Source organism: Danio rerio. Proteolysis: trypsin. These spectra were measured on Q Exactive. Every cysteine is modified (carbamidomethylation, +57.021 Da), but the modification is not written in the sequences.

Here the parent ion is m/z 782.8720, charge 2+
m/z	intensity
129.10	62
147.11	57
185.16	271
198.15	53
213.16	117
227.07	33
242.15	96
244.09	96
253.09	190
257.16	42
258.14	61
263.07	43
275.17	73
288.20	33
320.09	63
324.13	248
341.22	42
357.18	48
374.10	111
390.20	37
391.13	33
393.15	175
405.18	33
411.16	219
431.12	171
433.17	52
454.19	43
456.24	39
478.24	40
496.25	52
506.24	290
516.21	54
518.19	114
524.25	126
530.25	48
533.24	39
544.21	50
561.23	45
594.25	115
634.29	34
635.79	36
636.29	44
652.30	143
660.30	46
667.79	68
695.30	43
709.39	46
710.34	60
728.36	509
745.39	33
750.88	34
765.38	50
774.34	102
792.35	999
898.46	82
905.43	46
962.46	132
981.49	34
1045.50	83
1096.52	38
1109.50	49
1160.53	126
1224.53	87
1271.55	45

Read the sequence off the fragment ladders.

With m/z 782.8720 and charge 2+, the precursor has a neutral mass of 1563.729 Da.

y series from the C-terminal end, starting value H2O + H+ (19.018):
y1 147.11: +128.09 = K
y2 275.17: +128.06 = Q
y3 390.20: +115.03 = D
y5 594.25: +204.05 = a gap, perhaps G + M(+15.99)
y6 695.30: +101.05 = T
y7 792.35: +97.05 = P
y8 905.43: +113.08 = L/I
y9 962.46: +57.03 = G
y10 1109.50: +147.04 = M(+15.99)
y11 1224.53: +115.03 = D
Spacing between the final y ion and MH+: 340.21 = a gap (residues unknown)

b ions: N-terminus first, starting mass one proton (1.007):
b2 213.16: +212.15 = a gap, perhaps L/I + V
b3 341.22: +128.06 = Q
b4 456.24: +115.02 = D
b6 660.30: +204.06 = a gap, perhaps G + M(+15.99)

From these steps alone: <212.15>QDM(ox)GLPT<204.05>DQK. Each L may be isoleucine.

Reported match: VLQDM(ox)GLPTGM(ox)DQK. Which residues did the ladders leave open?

212.15 Da is VL, whose residues add up to 212.152.
204.05 Da is GM(ox), whose residues add up to 204.057.
Whole peptide: calculated 1563.727 Da, measured 1563.729.

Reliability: 99%
Fragment matches:
147.11,y1 +K
275.17,y2 +Q
390.20,y3 +D
594.25,y5 +GM(ox)
695.30,y6 +T
792.35,y7 +P
905.43,y8 +L
962.46,y9 +G
1109.50,y10 +M(ox)
1224.53,y11 +D
213.16,b2 +VL
341.22,b3 +Q
456.24,b4 +D
660.30,b6 +M(ox)G
129.10,y1-H2O
257.16,y2-H2O
258.14,y2-NH3
728.36,y7-CH4SO
898.46,y9-CH4SO
1045.50,y10-CH4SO
1160.53,y11-CH4SO
667.79,y12-H2O++
709.39,b7-CH4SO
185.16,a2
320.09,internal DM(ox)G
357.18,internal LQD
391.13,internal QDM(ox)
433.17,internal DM(ox)GL
518.19,internal PTGM(ox)D